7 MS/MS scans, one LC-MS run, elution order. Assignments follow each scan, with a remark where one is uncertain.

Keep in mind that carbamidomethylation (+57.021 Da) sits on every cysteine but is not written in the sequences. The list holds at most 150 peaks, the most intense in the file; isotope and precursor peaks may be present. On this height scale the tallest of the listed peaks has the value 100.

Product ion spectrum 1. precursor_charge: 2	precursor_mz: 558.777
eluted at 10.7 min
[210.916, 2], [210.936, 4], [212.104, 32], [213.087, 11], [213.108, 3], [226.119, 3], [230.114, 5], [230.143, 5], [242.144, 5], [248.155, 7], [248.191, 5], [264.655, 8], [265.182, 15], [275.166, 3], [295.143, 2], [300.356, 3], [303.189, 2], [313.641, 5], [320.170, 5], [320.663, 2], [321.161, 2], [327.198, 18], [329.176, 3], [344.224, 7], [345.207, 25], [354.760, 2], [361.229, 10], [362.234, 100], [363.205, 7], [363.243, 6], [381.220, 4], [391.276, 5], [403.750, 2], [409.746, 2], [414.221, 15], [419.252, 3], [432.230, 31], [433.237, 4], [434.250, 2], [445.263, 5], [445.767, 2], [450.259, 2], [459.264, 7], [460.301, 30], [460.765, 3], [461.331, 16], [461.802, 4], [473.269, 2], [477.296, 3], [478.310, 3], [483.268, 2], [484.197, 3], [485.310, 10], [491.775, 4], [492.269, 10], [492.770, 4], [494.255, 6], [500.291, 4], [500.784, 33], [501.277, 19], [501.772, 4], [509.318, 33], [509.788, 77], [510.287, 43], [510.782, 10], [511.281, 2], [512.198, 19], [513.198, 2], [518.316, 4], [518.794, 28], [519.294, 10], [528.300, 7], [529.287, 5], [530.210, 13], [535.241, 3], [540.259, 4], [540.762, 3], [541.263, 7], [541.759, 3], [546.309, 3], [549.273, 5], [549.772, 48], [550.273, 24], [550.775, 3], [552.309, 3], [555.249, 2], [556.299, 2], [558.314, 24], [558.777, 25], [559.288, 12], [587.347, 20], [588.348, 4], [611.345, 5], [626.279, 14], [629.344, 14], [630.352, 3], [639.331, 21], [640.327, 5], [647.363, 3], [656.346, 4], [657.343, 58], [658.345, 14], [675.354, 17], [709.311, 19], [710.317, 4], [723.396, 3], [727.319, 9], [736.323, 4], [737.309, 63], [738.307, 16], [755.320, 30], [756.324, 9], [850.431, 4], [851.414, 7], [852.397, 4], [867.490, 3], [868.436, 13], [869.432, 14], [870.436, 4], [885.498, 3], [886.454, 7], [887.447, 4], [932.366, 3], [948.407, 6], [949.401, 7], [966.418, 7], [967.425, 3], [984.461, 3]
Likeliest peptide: EAR[Label:13C(6)]S[Phospho]PQPNK[Label:2H(4)]
Assignment confidence: almost certain, 99%
Interpreted peaks: int. PN (212.104), int. PN isotope (213.108), int. PQ (226.119), y2-NH3 (248.155), y2 (265.182), b6-H3PO4++ (329.176), y3-H2O (344.224), y3-NH3 (345.207), y3 (362.234), b3 (363.205), y7-H3PO4++ (409.746), b4-H3PO4 (432.230), b4-H3PO4 isotope (433.237), y8-H3PO4++ (445.263), y8-H3PO4++ isotope (445.767), y4-NH3 (473.269), y8++ (494.255), parent-H3PO4++ (509.788), parent-H3PO4++ isotope (510.287), b4-H2O (512.198), b4-H2O isotope (513.198), b5-H3PO4 (529.287), b4 (530.210), parent-H2O++ (549.772), parent-H2O++ isotope (550.273), parent-H2O++ 2nd isotope (550.775), parent++ (558.777), y5 (587.347), y5 isotope (588.348), b6-H3PO4 (657.343), b6-H3PO4 isotope (658.345), b6-H2O (737.309), b6-H2O isotope (738.307), b6 (755.320), b6 isotope (756.324), b8-H3PO4 (868.436), b8-H3PO4 isotope (869.432), b8-H3PO4 2nd isotope (870.436), b8-H2O (948.407), b8-NH3 (949.401), b8 (966.418), b8 isotope (967.425)

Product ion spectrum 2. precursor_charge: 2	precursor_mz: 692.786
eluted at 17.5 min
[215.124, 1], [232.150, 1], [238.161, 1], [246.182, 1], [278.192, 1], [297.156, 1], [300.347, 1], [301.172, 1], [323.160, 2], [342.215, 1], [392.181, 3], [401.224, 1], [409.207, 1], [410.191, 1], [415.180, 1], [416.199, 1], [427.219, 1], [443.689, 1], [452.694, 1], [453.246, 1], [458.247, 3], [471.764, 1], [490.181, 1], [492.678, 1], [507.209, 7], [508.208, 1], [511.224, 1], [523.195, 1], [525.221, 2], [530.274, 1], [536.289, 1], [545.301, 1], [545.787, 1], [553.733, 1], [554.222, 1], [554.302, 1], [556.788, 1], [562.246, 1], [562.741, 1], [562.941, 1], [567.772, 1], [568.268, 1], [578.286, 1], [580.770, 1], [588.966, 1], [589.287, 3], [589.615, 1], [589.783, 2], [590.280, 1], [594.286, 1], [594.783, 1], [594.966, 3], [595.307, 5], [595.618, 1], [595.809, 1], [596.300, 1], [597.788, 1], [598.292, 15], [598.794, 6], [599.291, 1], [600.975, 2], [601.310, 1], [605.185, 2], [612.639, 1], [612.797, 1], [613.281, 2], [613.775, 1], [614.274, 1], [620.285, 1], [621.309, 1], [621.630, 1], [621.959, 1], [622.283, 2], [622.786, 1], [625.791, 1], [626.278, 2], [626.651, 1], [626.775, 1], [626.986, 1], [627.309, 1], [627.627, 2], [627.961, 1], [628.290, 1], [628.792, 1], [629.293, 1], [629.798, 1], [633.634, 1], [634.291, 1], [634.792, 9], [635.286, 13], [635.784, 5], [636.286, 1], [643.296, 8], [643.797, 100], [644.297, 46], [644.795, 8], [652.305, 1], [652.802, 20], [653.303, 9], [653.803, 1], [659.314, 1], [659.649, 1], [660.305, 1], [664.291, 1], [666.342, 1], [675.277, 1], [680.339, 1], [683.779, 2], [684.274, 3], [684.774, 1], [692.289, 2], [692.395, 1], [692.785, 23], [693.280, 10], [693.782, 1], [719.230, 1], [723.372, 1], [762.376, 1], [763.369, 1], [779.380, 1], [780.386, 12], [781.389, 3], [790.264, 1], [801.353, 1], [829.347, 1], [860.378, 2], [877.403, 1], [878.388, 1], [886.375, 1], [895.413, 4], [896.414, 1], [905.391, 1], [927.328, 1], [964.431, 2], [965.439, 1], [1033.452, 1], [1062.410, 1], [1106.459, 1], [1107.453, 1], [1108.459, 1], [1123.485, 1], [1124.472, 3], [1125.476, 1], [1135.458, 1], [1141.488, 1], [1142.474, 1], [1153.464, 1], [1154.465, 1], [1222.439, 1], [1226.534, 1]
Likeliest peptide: R[Label:13C(6)]CS[Phospho]DGGAHGYGR[Label:13C(6)]
Assignment confidence: almost certain, 99%
Interpreted peaks: y2 (238.161), b2 (323.160), b3-H3PO4 (392.181), y3 (401.224), b8-H3PO4++ (415.180), b9-H3PO4++ (443.689), y4 (458.247), b9++ (492.678), b4-H3PO4 (507.209), b4-H3PO4 isotope (508.208), y10-NH3++ (523.195), b10-H3PO4++ (525.221), b11-H3PO4++ (553.733), y11-H3PO4++ (562.741), y5 (595.307), b4 (605.185), parent-H3PO4++ (643.797), parent-H3PO4++ isotope (644.297), parent-H3PO4++ 2nd isotope (644.795), y6 (666.342), parent-H2O++ (683.779), parent-NH3++ (684.274), parent-NH3++ isotope (684.774), parent++ (692.785), b6 (719.230), y8 (780.386), y8 isotope (781.389), b7 (790.264), b8-H3PO4 (829.347), y9-H2O (877.403), y9-NH3 (878.388), b9-H3PO4 (886.375), y9 (895.413), y9 isotope (896.414), b8 (927.328), y10-H3PO4 (964.431), y10-H3PO4 isotope (965.439), y10 (1062.410), b11-H3PO4 (1106.459), b11-H3PO4 isotope (1107.453), b11-H3PO4 2nd isotope (1108.459), y11-H3PO4 (1124.472), y11-H3PO4 isotope (1125.476), y11 (1222.439)

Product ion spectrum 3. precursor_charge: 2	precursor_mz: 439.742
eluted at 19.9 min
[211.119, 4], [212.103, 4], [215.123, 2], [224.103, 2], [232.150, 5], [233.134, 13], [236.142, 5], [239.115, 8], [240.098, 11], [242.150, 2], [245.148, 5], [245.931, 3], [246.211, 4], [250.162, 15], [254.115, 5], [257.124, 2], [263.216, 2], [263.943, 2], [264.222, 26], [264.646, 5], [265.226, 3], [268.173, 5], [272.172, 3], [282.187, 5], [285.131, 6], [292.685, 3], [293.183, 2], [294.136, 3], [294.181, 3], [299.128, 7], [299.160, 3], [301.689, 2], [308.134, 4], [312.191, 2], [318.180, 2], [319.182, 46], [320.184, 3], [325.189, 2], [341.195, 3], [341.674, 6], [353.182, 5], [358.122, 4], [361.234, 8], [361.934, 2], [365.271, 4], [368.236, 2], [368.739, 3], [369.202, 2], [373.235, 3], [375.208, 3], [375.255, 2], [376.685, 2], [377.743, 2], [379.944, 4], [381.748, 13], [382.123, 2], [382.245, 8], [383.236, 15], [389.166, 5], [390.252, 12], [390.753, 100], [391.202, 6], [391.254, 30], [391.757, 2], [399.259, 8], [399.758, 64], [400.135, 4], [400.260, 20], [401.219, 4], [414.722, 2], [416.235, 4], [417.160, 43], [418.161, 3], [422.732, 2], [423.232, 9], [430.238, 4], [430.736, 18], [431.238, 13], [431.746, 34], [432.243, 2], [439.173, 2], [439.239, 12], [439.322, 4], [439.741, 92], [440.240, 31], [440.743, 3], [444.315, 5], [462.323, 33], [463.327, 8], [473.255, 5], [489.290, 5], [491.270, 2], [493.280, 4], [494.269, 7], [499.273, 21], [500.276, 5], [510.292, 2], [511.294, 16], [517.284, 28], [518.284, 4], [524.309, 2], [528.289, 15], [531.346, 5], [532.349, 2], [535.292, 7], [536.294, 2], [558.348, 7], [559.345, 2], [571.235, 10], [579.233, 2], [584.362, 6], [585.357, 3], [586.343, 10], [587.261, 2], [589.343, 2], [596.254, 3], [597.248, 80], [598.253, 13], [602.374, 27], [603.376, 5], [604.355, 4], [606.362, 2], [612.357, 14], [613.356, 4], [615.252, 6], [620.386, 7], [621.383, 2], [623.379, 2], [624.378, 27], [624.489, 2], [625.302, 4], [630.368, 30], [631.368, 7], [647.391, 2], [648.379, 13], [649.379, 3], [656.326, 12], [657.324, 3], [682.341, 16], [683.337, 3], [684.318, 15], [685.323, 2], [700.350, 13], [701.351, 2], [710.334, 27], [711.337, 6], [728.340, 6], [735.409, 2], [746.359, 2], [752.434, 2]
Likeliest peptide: SR[Label:13C(6)]S[Phospho]PTIK[Label:2H(4)]
Assignment confidence: almost certain, 99%
Interpreted peaks: b2-H2O (232.150), b2-NH3 (233.134), y2-H2O (246.211), b2 (250.162), y2 (264.222), y2 isotope (265.226), int. PTI-H2O (294.181), b5-H2O++ (299.128), b5++ (308.134), int. PTI (312.191), b3-H3PO4 (319.182), b3-H3PO4 isotope (320.184), y3 (365.271), a3 (389.166), parent-H3PO4++ (390.753), parent-H3PO4++ isotope (391.254), parent-H3PO4++ 2nd isotope (391.757), b3-NH3 (400.135), b4-H3PO4 (416.235), b3 (417.160), b3 isotope (418.161), parent-H2O++ (430.736), parent-H2O++ isotope (431.238), parent++ (439.741), parent++ isotope (440.240), parent++ 2nd isotope (440.743), y4-H2O (444.315), y4 (462.323), y4 isotope (463.327), b5-H3PO4 (517.284), b5-H3PO4 isotope (518.284), y5-H3PO4 (531.346), y5-H3PO4 isotope (532.349), b5-H2O (597.248), b5-H2O isotope (598.253), b6-H3PO4 (630.368), b6-H3PO4 isotope (631.368), a6 (700.350), a6 isotope (701.351), b6-H2O (710.334), b6-H2O isotope (711.337), b6 (728.340)

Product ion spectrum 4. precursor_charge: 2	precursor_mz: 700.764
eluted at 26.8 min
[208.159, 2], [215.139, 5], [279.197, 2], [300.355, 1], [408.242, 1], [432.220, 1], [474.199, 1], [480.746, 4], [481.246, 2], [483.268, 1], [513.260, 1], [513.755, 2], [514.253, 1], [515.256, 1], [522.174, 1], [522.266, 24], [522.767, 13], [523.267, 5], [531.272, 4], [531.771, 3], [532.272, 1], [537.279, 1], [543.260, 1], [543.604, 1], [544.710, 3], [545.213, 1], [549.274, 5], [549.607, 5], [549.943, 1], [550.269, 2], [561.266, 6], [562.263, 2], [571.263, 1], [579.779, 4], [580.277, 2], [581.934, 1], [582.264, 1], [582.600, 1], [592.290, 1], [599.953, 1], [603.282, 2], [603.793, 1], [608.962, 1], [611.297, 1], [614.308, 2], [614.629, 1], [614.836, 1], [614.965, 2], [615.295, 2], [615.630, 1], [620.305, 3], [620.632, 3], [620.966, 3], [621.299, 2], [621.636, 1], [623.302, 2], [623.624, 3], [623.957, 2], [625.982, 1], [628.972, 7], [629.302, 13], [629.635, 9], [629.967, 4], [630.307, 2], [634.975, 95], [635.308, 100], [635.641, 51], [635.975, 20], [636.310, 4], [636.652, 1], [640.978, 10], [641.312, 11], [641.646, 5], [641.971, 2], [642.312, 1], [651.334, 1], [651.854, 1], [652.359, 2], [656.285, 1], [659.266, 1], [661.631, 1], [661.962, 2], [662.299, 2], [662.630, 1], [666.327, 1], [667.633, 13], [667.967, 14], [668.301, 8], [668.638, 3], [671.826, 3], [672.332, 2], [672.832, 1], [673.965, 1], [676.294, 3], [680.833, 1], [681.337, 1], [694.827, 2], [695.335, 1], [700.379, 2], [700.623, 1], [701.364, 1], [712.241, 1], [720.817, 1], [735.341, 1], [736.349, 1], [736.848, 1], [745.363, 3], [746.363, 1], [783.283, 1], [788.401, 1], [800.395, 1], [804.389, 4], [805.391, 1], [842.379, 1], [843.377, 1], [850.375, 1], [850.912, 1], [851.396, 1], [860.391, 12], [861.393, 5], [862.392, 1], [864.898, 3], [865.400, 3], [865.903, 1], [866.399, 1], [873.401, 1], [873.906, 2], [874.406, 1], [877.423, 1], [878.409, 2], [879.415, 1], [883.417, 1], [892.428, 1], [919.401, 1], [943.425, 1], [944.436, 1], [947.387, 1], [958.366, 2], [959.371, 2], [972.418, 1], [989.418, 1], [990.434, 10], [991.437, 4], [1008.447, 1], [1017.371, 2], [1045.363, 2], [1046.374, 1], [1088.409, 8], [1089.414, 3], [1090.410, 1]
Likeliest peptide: TIAS[Phospho]DS[Phospho]EEEAGK[Label:2H(4)]
Assignment confidence: more likely than not, 75%
Interpreted peaks: y2 (208.159), b2 (215.139), y3 (279.197), y4 (408.242), y5 (537.279), y10-H3PO4++ (544.710), y10-H3PO4++ isotope (545.213), y6 (666.327), y7-H3PO4 (735.341), y8-H3PO4 (850.375), y9-H3PO4 (1017.371), y10-H3PO4 (1088.409), y10-H3PO4 isotope (1089.414), y10-H3PO4 2nd isotope (1090.410)

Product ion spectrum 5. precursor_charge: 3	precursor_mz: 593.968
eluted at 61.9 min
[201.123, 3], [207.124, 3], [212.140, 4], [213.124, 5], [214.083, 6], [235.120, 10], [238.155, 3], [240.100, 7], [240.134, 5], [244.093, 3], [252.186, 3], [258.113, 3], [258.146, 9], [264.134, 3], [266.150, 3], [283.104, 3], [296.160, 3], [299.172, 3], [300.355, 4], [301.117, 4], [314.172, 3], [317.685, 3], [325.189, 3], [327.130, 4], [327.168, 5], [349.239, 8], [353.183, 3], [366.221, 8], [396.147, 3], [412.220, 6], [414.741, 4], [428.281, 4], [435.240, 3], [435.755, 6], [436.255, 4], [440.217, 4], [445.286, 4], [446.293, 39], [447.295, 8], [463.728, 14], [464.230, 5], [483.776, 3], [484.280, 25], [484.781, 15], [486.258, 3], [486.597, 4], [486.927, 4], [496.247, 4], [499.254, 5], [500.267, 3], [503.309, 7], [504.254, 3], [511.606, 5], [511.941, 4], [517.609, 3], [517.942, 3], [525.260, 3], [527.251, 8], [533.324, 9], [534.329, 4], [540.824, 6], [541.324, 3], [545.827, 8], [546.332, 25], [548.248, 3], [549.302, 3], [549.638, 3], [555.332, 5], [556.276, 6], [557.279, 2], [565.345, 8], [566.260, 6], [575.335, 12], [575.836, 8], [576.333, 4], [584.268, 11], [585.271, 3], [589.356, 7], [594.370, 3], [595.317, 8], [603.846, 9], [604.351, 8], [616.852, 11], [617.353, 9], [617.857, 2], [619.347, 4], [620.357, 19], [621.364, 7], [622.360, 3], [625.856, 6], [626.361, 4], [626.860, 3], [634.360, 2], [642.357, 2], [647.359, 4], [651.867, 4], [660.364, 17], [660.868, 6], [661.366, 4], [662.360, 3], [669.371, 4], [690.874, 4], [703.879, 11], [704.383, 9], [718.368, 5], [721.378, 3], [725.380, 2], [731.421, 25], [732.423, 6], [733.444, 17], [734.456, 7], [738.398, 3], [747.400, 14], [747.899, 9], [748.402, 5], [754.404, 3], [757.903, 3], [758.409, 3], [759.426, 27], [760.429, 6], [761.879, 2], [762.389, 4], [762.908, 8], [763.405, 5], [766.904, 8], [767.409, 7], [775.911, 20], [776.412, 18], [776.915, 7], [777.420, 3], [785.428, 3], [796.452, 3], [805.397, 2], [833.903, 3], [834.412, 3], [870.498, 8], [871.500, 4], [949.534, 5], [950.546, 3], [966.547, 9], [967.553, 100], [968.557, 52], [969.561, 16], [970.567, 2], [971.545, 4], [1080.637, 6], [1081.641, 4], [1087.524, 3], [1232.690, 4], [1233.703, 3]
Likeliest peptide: LGSSSTS[Phospho]IPHLSSPPTK[Label:2H(4)]
Assignment confidence: highly likely, 85%
Close rivals: LGSSST[Phospho]SIPHLSSPPTK[Label:2H(4)] (less likely, 10%)
Interpreted peaks (best match): b3-H2O (240.134), y2 (252.186), b3 (258.146), int. PPT (296.160), b4-H2O (327.168), y3 (349.239), y4-H2O (428.281), y8++ (435.755), y8++ isotope (436.255), y4 (446.293), y4 isotope (447.295), y9++ (484.280), y9++ isotope (484.781), y5 (533.324), y5 isotope (534.329), y10++ (540.824), y10++ isotope (541.324), y16+++ (556.276), y11-H3PO4++ (575.335), y11-H3PO4++ isotope (575.836), y11-H3PO4++ 2nd isotope (576.333), y6 (620.357), y6 isotope (621.364), y12-H3PO4++ (625.856), y12-H3PO4++ isotope (626.361), y12-H3PO4++ 2nd isotope (626.860), y13-H3PO4++ (669.371), y13++ (718.368), y7 (733.444), y14++ (761.879), y15++ (805.397), y16++ (833.903), y16++ isotope (834.412), y8 (870.498), y8 isotope (871.500), y9-H2O (949.534), y9-H2O isotope (950.546), y9 (967.553), y9 isotope (968.557), y9 2nd isotope (969.561), y9 3rd isotope (970.567), y10 (1080.637), y10 isotope (1081.641)

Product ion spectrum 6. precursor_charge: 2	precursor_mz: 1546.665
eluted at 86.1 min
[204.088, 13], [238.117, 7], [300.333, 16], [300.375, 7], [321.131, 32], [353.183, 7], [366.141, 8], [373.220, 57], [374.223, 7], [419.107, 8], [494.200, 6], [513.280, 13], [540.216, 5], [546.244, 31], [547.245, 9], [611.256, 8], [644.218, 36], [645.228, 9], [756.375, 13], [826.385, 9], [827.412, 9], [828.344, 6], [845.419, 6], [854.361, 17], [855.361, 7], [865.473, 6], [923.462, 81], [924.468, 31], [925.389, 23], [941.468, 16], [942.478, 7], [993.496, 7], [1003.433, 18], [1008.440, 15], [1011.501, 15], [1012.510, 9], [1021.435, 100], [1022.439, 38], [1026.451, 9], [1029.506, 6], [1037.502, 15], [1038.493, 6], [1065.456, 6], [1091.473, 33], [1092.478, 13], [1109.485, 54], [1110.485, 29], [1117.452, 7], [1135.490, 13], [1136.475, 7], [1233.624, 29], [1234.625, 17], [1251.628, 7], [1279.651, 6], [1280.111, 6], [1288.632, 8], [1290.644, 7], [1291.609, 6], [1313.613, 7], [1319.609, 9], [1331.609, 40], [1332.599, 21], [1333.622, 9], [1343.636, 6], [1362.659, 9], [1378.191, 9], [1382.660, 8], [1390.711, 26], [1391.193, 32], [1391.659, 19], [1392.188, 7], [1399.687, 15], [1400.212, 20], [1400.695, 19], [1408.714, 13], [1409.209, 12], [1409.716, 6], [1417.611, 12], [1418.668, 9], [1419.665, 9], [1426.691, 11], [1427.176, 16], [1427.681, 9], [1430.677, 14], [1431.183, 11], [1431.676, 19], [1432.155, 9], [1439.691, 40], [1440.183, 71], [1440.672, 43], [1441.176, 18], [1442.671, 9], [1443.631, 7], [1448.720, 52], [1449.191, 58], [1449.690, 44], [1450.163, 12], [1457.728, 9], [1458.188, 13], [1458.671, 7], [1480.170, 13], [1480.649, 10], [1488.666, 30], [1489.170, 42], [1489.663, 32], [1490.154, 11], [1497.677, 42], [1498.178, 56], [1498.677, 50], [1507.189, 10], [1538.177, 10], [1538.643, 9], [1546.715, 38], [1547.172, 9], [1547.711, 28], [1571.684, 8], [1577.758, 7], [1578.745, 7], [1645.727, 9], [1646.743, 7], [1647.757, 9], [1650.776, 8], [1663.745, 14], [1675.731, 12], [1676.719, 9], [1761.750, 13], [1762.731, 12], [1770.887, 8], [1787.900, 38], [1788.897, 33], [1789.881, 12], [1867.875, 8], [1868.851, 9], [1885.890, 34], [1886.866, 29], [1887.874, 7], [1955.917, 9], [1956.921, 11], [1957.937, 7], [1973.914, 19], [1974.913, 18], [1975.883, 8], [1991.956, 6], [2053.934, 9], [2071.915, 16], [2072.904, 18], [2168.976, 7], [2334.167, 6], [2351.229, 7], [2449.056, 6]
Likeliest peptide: HGGS[Phospho]PQPLATT[Phospho]PLSQEPVNPPSEAS[Phospho]PTR
Assignment confidence: highly likely, 95%
Interpreted peaks: b4-H3PO4 (321.131), y3 (373.220), y3 isotope (374.223), b4 (419.107), y5-H3PO4 (513.280), y4 (540.216), b6-H3PO4 (546.244), b6-H3PO4 isotope (547.245), y5 (611.256), b6 (644.218), b8-H3PO4 (756.375), b9-H3PO4 (827.412), b8 (854.361), b8 isotope (855.361), y9-H3PO4 (923.462), y9-H3PO4 isotope (924.468), b9 (925.389), y9-H2O (1003.433), b10-H2O (1008.440), y9 (1021.435), y9 isotope (1022.439), b10 (1026.451), y10-H3PO4 (1037.502), b11-H3PO4 (1109.485), b11-H3PO4 isotope (1110.485), y10-H2O (1117.452), y10 (1135.490), y12-H3PO4 (1233.624), y12-H3PO4 isotope (1234.625), y23-H2O++ (1280.111), y24-H3PO4++ (1288.632), y12-H2O (1313.613), b13-H3PO4 (1319.609), y12 (1331.609), y13-H3PO4 (1362.659), b13 (1417.611), y13-NH3 (1443.631), parent-H3PO4++ (1497.677), parent-H3PO4++ isotope (1498.178), parent-H3PO4++ 2nd isotope (1498.677), parent-NH3++ (1538.177), y14-NH3 (1571.684), y15-H3PO4 (1577.758), b16-H3PO4 (1663.745), y15 (1675.731), b16 (1761.750), y17-H3PO4 (1787.900), y17-H3PO4 isotope (1788.897), y17-H2O (1867.875), y17-NH3 (1868.851), y17 (1885.890), b19-H3PO4 (1973.914), b19-H3PO4 isotope (1974.913), b19 (2071.915), b19 isotope (2072.904), b20 (2168.976), y22 (2449.056)

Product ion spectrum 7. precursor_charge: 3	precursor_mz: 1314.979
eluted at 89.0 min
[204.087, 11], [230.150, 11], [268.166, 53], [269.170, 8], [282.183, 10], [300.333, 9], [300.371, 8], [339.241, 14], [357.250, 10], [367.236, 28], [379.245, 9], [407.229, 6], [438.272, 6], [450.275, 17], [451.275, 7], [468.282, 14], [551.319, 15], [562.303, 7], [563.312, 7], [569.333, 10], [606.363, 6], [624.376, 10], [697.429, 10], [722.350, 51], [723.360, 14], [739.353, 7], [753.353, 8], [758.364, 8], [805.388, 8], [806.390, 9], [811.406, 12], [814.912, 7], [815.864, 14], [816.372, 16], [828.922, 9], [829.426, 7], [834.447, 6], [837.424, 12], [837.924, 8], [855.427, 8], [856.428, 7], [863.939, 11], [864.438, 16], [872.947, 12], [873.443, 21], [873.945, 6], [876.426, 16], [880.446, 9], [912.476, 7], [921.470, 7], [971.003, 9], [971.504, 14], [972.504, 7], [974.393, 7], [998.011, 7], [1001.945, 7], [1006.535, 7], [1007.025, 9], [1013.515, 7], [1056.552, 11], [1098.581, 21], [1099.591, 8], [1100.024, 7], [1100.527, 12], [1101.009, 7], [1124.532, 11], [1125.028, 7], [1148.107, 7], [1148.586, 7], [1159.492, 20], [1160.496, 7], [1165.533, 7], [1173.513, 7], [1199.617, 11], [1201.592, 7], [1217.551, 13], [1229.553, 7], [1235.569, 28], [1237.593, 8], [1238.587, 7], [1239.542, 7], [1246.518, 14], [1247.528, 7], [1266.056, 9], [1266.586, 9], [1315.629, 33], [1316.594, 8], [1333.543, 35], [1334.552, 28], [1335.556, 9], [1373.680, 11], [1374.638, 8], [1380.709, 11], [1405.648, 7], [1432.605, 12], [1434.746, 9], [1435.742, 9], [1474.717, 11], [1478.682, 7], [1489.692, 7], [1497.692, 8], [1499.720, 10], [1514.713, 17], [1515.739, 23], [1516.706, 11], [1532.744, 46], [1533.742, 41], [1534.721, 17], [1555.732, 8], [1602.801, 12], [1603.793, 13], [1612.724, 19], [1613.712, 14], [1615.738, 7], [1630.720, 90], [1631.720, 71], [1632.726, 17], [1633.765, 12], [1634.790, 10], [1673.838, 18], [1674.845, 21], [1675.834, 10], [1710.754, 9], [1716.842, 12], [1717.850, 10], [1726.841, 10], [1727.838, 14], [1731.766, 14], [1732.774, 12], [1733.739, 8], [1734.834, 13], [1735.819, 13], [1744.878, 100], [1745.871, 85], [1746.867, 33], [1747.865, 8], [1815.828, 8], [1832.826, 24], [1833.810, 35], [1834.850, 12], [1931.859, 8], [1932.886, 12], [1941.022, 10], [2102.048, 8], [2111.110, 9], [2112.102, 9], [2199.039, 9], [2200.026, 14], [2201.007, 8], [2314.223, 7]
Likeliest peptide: TKPLASVTNAN[Deamidated]TSSTQAAPVAVTTPTVSSGQAT[Phospho]PT[Phospho]SPIK
Assignment confidence: about even, 55%
Close rivals: TKPLASVTN[Deamidated]ANTSSTQAAPVAVTTPTVSSGQAT[Phospho]PT[Phospho]SPIK (less likely, 35%)
Interpreted peaks (best match): b2 (230.150), int. APV (268.166), int. APV isotope (269.170), int. PLA (282.183), y3-H2O (339.241), y3 (357.250), int. PVAV (367.236), int. PLASV (468.282), int. PLASVT (569.333), y6-H3PO4 (624.376), b7 (697.429), y6 (722.350), y7-H3PO4 (805.388), y7-H3PO4 isotope (806.390), y15++ (815.864), y15++ isotope (816.372), b17-NH3++ (828.922), b17-NH3++ isotope (829.426), b17++ (837.424), b17++ isotope (837.924), b18-H2O++ (863.939), b18-NH3++ (864.438), b18++ (872.947), b18++ isotope (873.443), b18++ 2nd isotope (873.945), y8-H3PO4 (876.426), b19-H2O++ (912.476), b19++ (921.470), b20++ (971.003), b20++ isotope (971.504), y8 (974.393), b21-NH3++ (998.011), b21++ (1006.535), b11 (1098.581), b11 isotope (1099.591), y21++ (1100.024), y21++ isotope (1100.527), b24-H2O++ (1148.107), b24-NH3++ (1148.586), y10 (1159.492), y10 isotope (1160.496), b12 (1199.617), y12-H3PO4 (1235.569), y37+++ (1238.587), y11 (1246.518), y11 isotope (1247.528), y12 (1333.543), y12 isotope (1334.552), y12 2nd isotope (1335.556), b14 (1373.680), y13 (1432.605), y15-H3PO4 (1532.744), y15-H3PO4 isotope (1533.742), b16 (1602.801), b16 isotope (1603.793), y15-H2O (1612.724), y15 (1630.720), y15 isotope (1631.720), y15 2nd isotope (1632.726), y16-H3PO4 (1633.765), b17 (1673.838), b17 isotope (1674.845), b17 2nd isotope (1675.834), b18-H2O (1726.841), b18-NH3 (1727.838), y16 (1731.766), y16 isotope (1732.774), y17-H3PO4 (1734.834), b18 (1744.878), b18 isotope (1745.871), b18 2nd isotope (1746.867), b18 3rd isotope (1747.865), y17 (1832.826), y18 (1931.859), b20 (1941.022), b22 (2111.110), b22 isotope (2112.102), y21 (2199.039), y21 isotope (2200.026)

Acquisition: Species of origin: Homo sapiens. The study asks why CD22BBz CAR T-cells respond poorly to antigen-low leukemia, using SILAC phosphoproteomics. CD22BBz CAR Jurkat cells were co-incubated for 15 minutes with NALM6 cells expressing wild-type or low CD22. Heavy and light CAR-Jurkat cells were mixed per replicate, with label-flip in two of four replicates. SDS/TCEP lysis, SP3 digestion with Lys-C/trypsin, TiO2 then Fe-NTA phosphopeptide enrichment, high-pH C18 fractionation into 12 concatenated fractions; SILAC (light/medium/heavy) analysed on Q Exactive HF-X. Sample details: strain: Jurkat (CD22BBz CAR clone) co-incubated with NALM6; material: cells; time: 15 min co-incubation; extract: phosphopeptides (TiO2 and Fe-NTA enrichment); fraction: high pH fraction 11. Proteins were digested with trypsin. Instrument: Q Exactive HF-X; fragmentation: HCD.